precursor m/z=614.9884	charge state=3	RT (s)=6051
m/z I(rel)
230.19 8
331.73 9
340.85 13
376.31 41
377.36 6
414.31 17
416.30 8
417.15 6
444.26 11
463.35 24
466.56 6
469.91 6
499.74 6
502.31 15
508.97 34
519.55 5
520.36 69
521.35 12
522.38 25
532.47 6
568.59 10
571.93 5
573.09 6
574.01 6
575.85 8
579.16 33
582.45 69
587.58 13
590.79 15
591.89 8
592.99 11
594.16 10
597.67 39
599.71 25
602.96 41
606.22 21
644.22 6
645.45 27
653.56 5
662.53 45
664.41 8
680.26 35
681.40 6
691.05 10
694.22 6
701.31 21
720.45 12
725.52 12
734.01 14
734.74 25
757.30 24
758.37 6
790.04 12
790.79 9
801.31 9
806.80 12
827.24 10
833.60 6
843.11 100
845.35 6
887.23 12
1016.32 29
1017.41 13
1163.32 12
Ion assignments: 376.31 (y(1) +K(+229.16)) | 463.35 (y(2) +S) | 520.36 (y(3) +G) | 680.26 (y(4) +C(+57.02)) | 340.85 (y(4)(2+)) | 827.24 (y(5) +F) | 414.31 (y(5)(2+)) | 571.93 (y(8)(2+) +GEE) | 701.31 (b(4)) | 444.26 (b(6)(2+) +GE) | 1016.32 (b(7) +E) | 508.97 (b(7)(2+)) | 582.45 (b(8)(2+) +F) | 662.53 (b(9)(2+) +C(+57.02)) | 691.05 (b(10)(2+) +G) | 734.74 (b(11)(2+) +S) | 502.31 (y(3)-H2O) | 469.91 (y(6)-H2O(2+)) | 499.74 (b(7)-H2O(2+)) | 725.52 (b(11)-H2O(2+)) | 377.36 (y(1) 13C) | 521.35 (y(3) 13C) | 681.40 (y(4) 13C) | 1017.41 (b(7) 13C)
Candidate: (+229.16)-LMQVGEEFC(+57.02)GSK(+229.16) (99%)
Calculated monoisotopic mass: 1841.9421 Da; Intensity explained: 47%; Cleavages seen: 7 of 11; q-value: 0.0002; Protein match: Syndetin (VPS50, Q96JG6); Location: 422-433

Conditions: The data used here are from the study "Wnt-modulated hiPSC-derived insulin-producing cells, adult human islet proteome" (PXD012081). Taxon: Homo sapiens. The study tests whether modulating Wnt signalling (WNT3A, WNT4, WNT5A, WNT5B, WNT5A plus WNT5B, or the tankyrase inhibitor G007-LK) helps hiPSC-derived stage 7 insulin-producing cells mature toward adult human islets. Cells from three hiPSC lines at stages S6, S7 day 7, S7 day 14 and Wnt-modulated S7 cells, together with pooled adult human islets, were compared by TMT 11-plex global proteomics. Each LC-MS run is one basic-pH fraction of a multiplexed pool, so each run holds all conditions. Sample details: run type: fraction series; material: hiPSC-derived pancreatic endocrine cells and adult pancreatic islets (mixed in TMT pool); extract: basic pH reversed-phase peptide fraction. The protein sample was treated with trypsin for digestion. Fragmentation by CID; spectra measured on Orbitrap Fusion. MS2 resolution: low (0.5 m/z tolerance).